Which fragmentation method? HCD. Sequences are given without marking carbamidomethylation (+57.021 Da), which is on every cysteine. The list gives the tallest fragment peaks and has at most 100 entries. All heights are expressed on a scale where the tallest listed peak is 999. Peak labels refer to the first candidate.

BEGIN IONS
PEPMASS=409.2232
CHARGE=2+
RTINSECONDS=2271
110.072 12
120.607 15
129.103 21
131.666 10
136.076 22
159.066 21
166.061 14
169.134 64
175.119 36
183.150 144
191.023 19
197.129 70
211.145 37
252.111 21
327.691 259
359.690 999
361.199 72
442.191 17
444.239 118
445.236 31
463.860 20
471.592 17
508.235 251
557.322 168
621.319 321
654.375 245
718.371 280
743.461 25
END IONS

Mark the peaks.
y1 175.119, y2 361.199, y3 508.235, y4 621.319, y5 718.371, y5++ 359.690, b2 197.129, y3-CH4SO 444.239, y4-CH4SO 557.322, y5-CH4SO 654.375, y5-CH4SO++ 327.691, a2 169.134, internal PL-CO 183.150, internal PL 211.145

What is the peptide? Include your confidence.
#1 VPLM(+15.99)WR (0.99)

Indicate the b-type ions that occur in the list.
b2.